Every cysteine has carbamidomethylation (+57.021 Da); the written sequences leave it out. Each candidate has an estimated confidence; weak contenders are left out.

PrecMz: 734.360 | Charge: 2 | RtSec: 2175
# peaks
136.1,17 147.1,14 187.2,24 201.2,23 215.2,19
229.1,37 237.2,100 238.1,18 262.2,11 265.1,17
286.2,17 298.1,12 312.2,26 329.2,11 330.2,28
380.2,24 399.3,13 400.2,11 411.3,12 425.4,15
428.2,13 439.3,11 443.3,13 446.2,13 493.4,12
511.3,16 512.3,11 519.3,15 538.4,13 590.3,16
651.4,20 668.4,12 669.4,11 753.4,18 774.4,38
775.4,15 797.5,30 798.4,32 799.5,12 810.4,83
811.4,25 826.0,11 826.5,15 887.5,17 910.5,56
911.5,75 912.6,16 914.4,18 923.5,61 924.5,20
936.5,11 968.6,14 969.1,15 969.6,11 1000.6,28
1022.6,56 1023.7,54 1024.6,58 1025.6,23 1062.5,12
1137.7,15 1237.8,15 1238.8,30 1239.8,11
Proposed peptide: GSDSVVLGYAGASER (prob. 90%)
Theoretical neutral mass: 1466.7001 Da | Bonds covered: 6 of 14 | Order taken from the database: G1-V5, G11-R15
Ions assigned:
* 519.3 = y5
* 590.3 = y6
* 753.4 = y7
* 810.4 = y8
* 923.5 = y9
* 1022.6 = y10
* 446.2 = b5
* 286.2 = y2-H2O
* 329.2 = b4-H2O
* 428.2 = b5-H2O
* 136.1 = Y immonium
* 811.4 = y8 isotope
* 924.5 = y9 isotope

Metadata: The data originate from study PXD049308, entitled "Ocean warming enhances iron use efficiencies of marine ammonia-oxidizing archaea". This one is from Nitrosopumilus maritimus SCM1. Sample details: strain: SCM1; material: whole cells; medium: trace metal clean medium with 1 mM ammonia. Proteins were digested with trypsin. The mass spectrometer was Orbitrap Fusion. The fragment scans are low resolution (about ±0.5 m/z).